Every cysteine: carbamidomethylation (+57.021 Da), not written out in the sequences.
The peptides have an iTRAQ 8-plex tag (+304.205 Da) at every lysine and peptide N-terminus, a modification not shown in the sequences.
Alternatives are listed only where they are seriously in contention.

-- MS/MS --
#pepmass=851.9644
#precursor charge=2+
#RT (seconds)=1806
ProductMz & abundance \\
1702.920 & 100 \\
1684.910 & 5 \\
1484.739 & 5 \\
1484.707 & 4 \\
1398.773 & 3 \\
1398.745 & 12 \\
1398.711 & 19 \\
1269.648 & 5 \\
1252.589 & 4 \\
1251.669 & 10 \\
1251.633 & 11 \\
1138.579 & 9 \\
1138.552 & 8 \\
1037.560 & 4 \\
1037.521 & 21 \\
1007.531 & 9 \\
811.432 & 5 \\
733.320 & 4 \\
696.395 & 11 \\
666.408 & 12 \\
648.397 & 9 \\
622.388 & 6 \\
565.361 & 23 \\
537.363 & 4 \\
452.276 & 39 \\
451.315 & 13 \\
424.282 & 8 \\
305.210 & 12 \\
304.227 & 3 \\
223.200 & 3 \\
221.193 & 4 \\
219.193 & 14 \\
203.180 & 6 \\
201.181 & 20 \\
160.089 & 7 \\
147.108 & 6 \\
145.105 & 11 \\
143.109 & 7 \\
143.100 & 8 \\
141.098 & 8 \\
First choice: FITPEDMNK
P(correct): 0.99
Modifications: only the fixed ones
Intensity explained: 60%
Bond coverage: 7 of 8
Order not shown by the fragments: P4-E5
Matched peaks: 1702.920 precursor, 452.276 b1, 565.361 b2, 1037.521 y6, 451.315 y1, 666.408 b3, 305.210 whole tag, 696.395 y3, 1251.669 y8, 1007.531 b6, 648.397 b3-H2O, 1138.579 b7, 424.282 a1, 811.432 y4, 537.363 a2

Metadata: The analysed material came from Mus musculus. Sample details: material: cultured fibroblast cells; time: 24 h treatment; medium: DMEM with 10% fetal bovine serum; mixed in run: normal NIH-3T3 and Ras-transformed NIH-3T3 cells treated with vehicle (DMSO), geldanamycin, PU-H71 or pochoxime A. Proteins were digested with trypsin. Data were collected on TripleTOF 5600.